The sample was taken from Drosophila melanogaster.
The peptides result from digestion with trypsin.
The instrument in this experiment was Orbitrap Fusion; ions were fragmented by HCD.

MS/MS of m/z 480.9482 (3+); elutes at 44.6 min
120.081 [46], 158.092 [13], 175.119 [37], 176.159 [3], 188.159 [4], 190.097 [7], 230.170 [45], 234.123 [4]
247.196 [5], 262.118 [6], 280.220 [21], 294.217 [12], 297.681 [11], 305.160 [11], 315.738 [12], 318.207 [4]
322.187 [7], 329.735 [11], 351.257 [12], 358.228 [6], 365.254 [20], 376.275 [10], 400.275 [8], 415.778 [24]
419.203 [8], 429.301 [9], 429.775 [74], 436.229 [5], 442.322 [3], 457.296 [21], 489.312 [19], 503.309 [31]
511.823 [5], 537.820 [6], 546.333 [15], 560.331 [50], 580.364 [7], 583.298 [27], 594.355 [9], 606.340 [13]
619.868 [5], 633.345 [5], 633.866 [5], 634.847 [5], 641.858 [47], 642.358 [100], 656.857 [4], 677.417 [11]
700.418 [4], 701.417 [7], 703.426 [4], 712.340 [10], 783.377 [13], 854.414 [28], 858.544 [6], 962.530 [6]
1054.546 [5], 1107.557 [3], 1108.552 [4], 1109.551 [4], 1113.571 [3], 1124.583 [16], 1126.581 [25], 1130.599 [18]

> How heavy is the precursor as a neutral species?
(m/z − 1.00728) × 3 = 1439.823 Da.

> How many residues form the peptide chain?
Its length is 8 residues.

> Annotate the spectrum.
175.119 = y1 +R, 322.187 = y2 +F, 436.229 = y3 +N, 583.298 = y4 +F, 712.340 = y5 +E, 783.377 = y6 +A, 854.414 = y7 +A, 294.217 = b1 2+ +[TMT6plex]-K[TMT6plex], 329.735 = b2 2+ +A, 365.254 = b3 2+ +A, 858.544 = b4 +E, 429.775 = b4 2+, 503.309 = b5 2+ +F, 560.331 = b6 2+ +N, 633.866 = b7 2+ +F, 158.092 = y1-NH3, 305.160 = y2-NH3, 419.203 = y3-NH3, 234.123 = int. FN-CO, 262.118 = int. FN, 120.081 = immonium F, 230.170 = tag ion

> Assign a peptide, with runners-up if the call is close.
#1 [TMT6plex]-K[TMT6plex]AAEFNFR: high